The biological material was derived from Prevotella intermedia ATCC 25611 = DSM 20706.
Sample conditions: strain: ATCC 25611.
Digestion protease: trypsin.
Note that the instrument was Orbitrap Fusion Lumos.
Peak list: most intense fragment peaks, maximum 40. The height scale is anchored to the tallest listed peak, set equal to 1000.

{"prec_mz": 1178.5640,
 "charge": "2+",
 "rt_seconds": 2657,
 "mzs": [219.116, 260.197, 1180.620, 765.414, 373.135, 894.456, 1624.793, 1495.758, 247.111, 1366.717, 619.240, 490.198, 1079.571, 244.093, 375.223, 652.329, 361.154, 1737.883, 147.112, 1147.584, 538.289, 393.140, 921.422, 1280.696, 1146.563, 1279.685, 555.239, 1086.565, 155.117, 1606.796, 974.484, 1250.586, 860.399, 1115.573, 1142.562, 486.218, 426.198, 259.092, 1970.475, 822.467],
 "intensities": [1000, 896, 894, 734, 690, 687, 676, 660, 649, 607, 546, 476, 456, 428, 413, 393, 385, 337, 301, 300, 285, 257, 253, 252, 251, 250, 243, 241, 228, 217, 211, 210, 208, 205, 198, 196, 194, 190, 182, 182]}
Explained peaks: {"y1": 147.11, "y2": 260.20, "y3": 375.22, "y4": 538.29, "y5": 652.33, "y6": 765.41, "y7": 894.46, "y8": 1079.57, "y9": 1180.62, "y10": 1279.69, "y11": 1366.72, "y12": 1495.76, "y13": 1624.79, "y14": 1737.88, "b2": 247.11, "b3": 361.15, "b4": 490.20, "b5": 619.24, "y13-H2O": 1606.80, "b4-CH4SO": 426.20, "b5-CH4SO": 555.24, "a2": 219.12, "parent-CH4SO^2": 1146.56, "int. NE": 244.09, "int. EE": 259.09, "int. NEE": 373.14, "int. NYD": 393.14, "int. NEEL": 486.22, "y10 13C": 1280.70}
Putative peptide: M[Oxidation]VNEELEESVTK[Carbamidomethyl]ELNYDLK
Posterior probability: 0.90
Mass error: -0.7 ppm; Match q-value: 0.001; Observed mass: 2355.113 Da; Order not shown by the fragments: M1-V2